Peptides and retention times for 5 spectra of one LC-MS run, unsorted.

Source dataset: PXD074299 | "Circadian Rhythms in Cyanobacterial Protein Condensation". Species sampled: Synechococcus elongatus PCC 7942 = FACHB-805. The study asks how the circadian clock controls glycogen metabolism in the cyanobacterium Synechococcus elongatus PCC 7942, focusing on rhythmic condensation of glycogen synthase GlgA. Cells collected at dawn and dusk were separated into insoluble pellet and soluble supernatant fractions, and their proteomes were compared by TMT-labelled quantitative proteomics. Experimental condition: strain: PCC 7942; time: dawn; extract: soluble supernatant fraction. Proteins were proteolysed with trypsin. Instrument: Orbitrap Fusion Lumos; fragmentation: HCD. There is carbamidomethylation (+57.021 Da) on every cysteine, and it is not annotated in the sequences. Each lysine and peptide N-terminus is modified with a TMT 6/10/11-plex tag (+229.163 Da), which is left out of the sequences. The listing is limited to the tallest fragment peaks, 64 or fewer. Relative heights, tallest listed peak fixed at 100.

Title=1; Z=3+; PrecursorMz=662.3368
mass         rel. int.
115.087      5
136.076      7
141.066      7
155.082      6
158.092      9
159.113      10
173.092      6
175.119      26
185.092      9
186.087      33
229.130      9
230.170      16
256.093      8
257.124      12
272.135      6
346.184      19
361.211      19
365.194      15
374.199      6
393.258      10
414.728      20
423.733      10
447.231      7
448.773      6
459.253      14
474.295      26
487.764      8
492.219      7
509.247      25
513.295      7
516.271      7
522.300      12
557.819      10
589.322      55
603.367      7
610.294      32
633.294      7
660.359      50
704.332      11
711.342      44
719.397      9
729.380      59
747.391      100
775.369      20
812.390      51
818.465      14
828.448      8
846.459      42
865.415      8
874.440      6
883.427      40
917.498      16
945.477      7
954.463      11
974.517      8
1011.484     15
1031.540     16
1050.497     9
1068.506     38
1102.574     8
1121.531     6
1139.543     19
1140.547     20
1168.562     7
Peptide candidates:
  MLN[Deamidated]ASVAGGAATTTYGNR [99%]
Ion assignments: 747.39 -> b5, 729.38 -> b5-H2O, 589.32 -> b3, 812.39 -> y7, 660.36 -> b4, 711.34 -> y6, 846.46 -> b6, 883.43 -> y8, 1068.51 -> y11, 186.09 -> int(AGG), 610.29 -> y5, 175.12 -> y1, 474.30 -> b2, 509.25 -> y4, 1140.55 -> y12 isotope, 361.21 -> b1, 346.18 -> y3, 1139.54 -> y12, 917.50 -> b7, 1031.54 -> b9, 230.17 -> cleaved tag, 1011.48 -> y10, 818.47 -> a6, 257.12 -> int(AGGA), 954.46 -> y9, 719.40 -> a5, 1050.50 -> y11-H2O, 158.09 -> y1-NH3, 974.52 -> b8, 828.45 -> b6-H2O, 865.42 -> y8-H2O, 1102.57 -> b10, 492.22 -> y4-NH3, 136.08 -> Imm-Y, 1121.53 -> y12-H2O, 272.14 -> y2-NH3, 173.09 -> int(AT), 155.08 -> int(AT-H2O)
Eluted at 65.8 min

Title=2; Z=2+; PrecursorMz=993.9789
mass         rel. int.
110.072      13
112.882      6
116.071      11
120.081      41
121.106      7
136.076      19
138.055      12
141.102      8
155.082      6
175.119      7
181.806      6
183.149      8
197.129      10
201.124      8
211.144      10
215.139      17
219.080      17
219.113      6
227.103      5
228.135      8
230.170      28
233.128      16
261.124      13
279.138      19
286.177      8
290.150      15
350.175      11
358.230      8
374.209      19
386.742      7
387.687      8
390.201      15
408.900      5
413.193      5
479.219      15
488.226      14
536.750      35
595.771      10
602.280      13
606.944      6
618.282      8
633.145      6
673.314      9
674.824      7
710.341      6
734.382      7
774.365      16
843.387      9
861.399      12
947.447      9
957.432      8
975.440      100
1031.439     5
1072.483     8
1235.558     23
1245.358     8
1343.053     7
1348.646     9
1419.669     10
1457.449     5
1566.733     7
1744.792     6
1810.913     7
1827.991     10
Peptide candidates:
  CPDATSNPYLAFAAM[Oxidation]L [99%]
Ion assignments: 975.44 -> b7, 120.08 -> Imm-F, 230.17 -> cleaved tag, 1235.56 -> b9, 136.08 -> Imm-Y, 374.21 -> int(PYL), 279.14 -> y2, 219.08 -> int(AM[Oxidation]), 215.14 -> y2-CH4SO, 774.37 -> b5, 390.20 -> b1, 290.15 -> int(AFA), 261.12 -> y2-H2O, 602.28 -> b3, 861.40 -> b6, 350.18 -> y3, 1419.67 -> b11, 673.31 -> b4, 843.39 -> b6-H2O, 947.45 -> a7, 1348.65 -> b10, 957.43 -> b7-H2O, 1072.48 -> b8, 286.18 -> y3-CH4SO, 1566.73 -> b12, 219.11 -> int(AF)
Eluted at 94.7 min

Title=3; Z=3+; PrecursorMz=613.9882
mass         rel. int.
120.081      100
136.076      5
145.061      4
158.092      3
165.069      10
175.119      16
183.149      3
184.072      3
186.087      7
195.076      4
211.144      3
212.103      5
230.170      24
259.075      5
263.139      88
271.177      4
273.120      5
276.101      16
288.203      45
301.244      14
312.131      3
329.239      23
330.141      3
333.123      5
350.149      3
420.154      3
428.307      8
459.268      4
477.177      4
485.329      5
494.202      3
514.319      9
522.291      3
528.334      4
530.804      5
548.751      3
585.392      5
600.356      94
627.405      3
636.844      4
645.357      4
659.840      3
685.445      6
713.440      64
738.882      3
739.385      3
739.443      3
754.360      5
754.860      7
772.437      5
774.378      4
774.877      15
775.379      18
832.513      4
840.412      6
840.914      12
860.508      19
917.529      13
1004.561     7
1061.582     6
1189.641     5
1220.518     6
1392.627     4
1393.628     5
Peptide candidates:
  VVGDLFGSGQM[Oxidation]QLPF [99%]
Ion assignments: 120.08 -> Imm-F, 600.36 -> b4, 263.14 -> y2, 713.44 -> b5, 230.17 -> cleaved tag, 329.24 -> b1, 860.51 -> b6, 276.10 -> int(QM[Oxidation]), 301.24 -> a1, 917.53 -> b7, 428.31 -> b2, 186.09 -> int(GQ), 1004.56 -> b8, 685.45 -> a5, 1061.58 -> b9, 485.33 -> b3, 273.12 -> int(SGQ), 1189.64 -> b10, 333.12 -> int(GQM[Oxidation]), 145.06 -> int(GS), 832.51 -> a6, 420.15 -> int(SGQM[Oxidation]), 211.14 -> int(LP), 330.14 -> int(GSGQ), 183.15 -> int(LP-CO), 158.09 -> int(GQ-CO)
Eluted at 95.9 min

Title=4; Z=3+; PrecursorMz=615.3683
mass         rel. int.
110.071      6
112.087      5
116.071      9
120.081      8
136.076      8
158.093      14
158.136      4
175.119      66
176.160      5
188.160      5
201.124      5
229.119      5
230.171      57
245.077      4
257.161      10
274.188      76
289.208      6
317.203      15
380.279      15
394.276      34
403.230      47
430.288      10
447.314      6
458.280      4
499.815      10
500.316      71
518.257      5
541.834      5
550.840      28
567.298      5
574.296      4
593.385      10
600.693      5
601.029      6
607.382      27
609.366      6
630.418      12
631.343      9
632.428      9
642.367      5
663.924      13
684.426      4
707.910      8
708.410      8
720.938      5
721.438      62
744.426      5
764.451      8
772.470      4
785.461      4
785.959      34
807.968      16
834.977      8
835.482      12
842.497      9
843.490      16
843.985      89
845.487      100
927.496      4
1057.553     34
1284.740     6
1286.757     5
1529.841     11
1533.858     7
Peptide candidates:
  SLKPDTILDEVR [99%]
Ion assignments: 274.19 -> y2, 500.32 -> b5 2+, 175.12 -> y1, 721.44 -> b9 2+, 230.17 -> cleaved tag, 403.23 -> y3, 1057.55 -> y9, 785.96 -> b10 2+, 394.28 -> b3 2+, 550.84 -> b6 2+, 607.38 -> b7 2+, 317.20 -> b1, 158.09 -> y1-NH3, 663.92 -> b8 2+, 257.16 -> y2-NH3, 430.29 -> b2, 631.34 -> y5, 764.45 -> y11 2+, 708.41 -> y10 2+ isotope, 707.91 -> y10 2+, 289.21 -> a1, 609.37 -> precursor-H2O 3+, 229.12 -> int(LD), 541.83 -> b6-H2O 2+, 518.26 -> y4, 744.43 -> y6, 112.09 -> Imm-R-NH3, 201.12 -> int(LD-CO), 245.08 -> int(DE)
Eluted at 73.4 min

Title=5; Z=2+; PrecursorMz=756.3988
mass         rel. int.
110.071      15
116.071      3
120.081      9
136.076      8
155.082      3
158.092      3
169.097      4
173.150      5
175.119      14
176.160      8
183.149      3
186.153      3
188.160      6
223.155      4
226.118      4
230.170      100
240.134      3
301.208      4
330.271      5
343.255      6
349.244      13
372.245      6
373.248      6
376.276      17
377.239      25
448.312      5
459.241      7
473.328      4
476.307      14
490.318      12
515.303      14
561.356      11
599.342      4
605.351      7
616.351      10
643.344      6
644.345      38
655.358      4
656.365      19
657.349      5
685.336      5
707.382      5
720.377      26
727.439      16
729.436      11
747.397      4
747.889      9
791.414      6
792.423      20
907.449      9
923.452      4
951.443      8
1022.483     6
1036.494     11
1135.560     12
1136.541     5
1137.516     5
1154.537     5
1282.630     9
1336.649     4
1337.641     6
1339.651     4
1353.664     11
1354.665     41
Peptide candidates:
  FVEN[Deamidated]ACANK [99%]
Ion assignments: 230.17 -> cleaved tag, 720.38 -> b4, 377.24 -> b1, 792.42 -> y5, 376.28 -> y1, 476.31 -> b2, 349.24 -> a1, 1135.56 -> y8, 490.32 -> y2, 1036.49 -> y7, 561.36 -> y3, 907.45 -> y6, 747.89 -> precursor-NH3 2+, 120.08 -> Imm-F, 951.44 -> b6, 605.35 -> b3, 791.41 -> b5, 1022.48 -> b7, 448.31 -> a2, 923.45 -> a6, 747.40 -> precursor-H2O 2+
Eluted at 63.7 min